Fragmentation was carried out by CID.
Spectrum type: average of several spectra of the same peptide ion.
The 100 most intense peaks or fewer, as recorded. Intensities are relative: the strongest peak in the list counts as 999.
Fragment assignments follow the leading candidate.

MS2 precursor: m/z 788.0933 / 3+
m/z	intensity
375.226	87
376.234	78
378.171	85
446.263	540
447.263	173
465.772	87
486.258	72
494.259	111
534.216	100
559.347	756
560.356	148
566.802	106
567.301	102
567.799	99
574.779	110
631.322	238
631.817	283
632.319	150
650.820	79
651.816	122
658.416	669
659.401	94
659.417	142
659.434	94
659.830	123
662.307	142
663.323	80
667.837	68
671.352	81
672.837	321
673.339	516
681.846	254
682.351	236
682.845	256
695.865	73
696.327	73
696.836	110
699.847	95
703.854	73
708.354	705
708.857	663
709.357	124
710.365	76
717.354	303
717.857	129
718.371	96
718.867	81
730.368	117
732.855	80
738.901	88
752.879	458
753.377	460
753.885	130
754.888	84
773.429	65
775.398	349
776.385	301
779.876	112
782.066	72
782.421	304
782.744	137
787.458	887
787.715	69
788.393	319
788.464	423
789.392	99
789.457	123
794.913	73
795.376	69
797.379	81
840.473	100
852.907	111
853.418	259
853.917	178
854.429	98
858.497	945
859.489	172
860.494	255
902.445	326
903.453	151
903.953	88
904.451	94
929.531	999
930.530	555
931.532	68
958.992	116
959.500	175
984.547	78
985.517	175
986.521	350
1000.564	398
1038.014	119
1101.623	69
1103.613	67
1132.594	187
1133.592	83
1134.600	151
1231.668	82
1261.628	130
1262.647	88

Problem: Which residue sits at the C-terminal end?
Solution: R, that is, arginine.

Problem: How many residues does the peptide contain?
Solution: Length: 22 residues.

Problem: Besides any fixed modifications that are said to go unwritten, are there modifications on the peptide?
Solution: No, none to report.

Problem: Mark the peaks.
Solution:
375.23 y3
446.26 y4
447.26 y4 isotope
559.35 y5
560.36 y5 isotope
566.80 b10^2
567.30 b10^2 isotope
567.80 b10^2 2nd isotope
631.32 b11^2
631.82 b11^2 isotope
632.32 b11^2 2nd isotope
658.42 y6
659.42 y6 isotope
662.31 b6
672.84 b12-H2O^2
673.34 b12-NH3^2
681.85 b12^2
682.35 b12^2 isotope
682.85 b12^2 2nd isotope
708.35 b13-H2O^2
708.86 b13-H2O^2 isotope
709.36 b13-H2O^2 2nd isotope
717.35 b13^2
717.86 b13^2 isotope
718.37 b13^2 2nd isotope
718.87 b13^2 3rd isotope
752.88 b14^2
753.38 b14^2 isotope
753.89 b14^2 2nd isotope
775.40 b7
779.88 b15-NH3^2
782.07 precursor-H2O^3
782.42 precursor-NH3^3
782.74 precursor-NH3^3 isotope
840.47 y8-H2O
852.91 b16^2
858.50 y8
859.49 y8 isotope
902.45 b17^2
929.53 y9
930.53 y9 isotope
931.53 y9 2nd isotope
958.99 b18^2
959.50 b18^2 isotope
985.52 b9
1000.56 y10
1038.01 b20^2
1101.62 y11
1132.59 b10
1133.59 b10 isotope
1261.63 b11
1262.65 b11 isotope

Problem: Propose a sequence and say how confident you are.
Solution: KSPADYLPLFETAAAEVLASLR (almost certain)

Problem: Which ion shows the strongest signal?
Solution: m/z 929.531 = y9; the last 9 residues (AAEVLASLR), charge 1+.

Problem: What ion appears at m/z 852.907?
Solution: The ion b16^2 accounts for m/z 852.907: the first 16 residues (KSPADYLPLFETAAAE), charge 2+.

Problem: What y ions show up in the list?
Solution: y3, y4, y5, y6, y8, y9, y10 and y11.